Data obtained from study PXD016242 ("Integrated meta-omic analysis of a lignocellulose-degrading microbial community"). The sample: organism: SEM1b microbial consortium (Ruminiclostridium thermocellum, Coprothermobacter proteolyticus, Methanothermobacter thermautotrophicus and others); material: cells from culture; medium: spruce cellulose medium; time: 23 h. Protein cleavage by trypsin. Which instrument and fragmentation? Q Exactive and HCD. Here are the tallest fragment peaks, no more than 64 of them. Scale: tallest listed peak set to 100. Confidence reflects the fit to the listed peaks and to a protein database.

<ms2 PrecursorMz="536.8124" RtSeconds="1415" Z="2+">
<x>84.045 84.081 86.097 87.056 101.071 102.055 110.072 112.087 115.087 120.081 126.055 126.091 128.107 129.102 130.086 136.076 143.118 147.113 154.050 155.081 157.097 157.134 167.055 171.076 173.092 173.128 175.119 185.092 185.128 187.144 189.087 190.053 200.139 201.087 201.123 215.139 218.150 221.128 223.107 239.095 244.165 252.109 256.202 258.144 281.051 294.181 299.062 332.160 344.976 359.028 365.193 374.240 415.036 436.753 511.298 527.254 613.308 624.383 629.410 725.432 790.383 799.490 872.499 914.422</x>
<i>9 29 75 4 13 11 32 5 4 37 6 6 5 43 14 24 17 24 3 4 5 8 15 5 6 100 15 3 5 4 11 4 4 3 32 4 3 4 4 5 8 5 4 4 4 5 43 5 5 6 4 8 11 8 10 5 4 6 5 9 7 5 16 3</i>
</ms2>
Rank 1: TVFTIHNLK
Match confidence: high
PTMs: none; Monoisotopic mass: 1071.6077 Da; Mass error: +2.4 ppm; Matched intensity: 59%; Bond coverage: 6 of 8; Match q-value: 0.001
Matched peaks: 84.081 immonium K-NH3; 86.097 immonium L/I; 87.056 immonium N; 110.072 immonium H; 120.081 immonium F; 129.102 y1-H2O; 130.086 y1-NH3; 147.113 y1; 173.128 a2; 187.144 internal TI-CO; 201.123 b2; 215.139 internal TI; 252.109 internal HN; 365.193 internal IHN; 374.240 y3; 436.753 y7++; 511.298 y4; 624.383 y5; 725.432 y6; 872.499 y7